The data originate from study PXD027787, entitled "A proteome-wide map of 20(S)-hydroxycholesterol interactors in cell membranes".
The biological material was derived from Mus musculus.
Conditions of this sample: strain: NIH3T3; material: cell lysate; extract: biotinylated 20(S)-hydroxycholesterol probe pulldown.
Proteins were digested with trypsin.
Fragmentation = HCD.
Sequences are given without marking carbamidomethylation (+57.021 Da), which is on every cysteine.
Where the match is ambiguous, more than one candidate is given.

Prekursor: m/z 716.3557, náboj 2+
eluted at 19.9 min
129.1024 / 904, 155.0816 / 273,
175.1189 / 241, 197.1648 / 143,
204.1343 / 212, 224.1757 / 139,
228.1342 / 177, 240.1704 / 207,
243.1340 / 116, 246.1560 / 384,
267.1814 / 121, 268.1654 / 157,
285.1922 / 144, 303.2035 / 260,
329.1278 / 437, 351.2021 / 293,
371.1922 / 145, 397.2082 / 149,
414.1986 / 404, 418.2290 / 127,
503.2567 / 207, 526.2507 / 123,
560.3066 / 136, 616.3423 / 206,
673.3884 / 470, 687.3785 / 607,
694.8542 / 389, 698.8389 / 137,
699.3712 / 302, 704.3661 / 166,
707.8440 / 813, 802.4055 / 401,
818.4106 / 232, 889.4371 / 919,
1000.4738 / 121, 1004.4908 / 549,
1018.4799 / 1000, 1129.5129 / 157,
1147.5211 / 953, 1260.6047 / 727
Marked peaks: [(175.12, "y1"), (243.13, "int LE"), (246.16, "y2"), (267.18, "b2-H2O"), (268.17, "b2-NH3"), (285.19, "b2"), (371.19, "int LQE"), (397.21, "b3-NH3"), (503.26, "y4"), (526.25, "b4-NH3"), (616.34, "y5"), (687.38, "y6"), (707.84, "precursor-NH3²⁺"), (802.41, "y7"), (889.44, "y8"), (1000.47, "y9-H2O"), (1018.48, "y9"), (1129.51, "y10-H2O"), (1147.52, "y10"), (1260.60, "y11")]
Best hit: [+43.0058]-KLEESDALQEAR
Conf.: 90%
Not ruled out: none
PTMs: carbamylation on the N-terminus
Chemical formula: C58H98N18O24
Explained intensity: 56%
Cleavages seen: 10 of 11
Protein match: Mitochondrial import inner membrane translocase subunit TIM44 (Timm44, O35857)
Location: 90-101
Organism: Mus musculus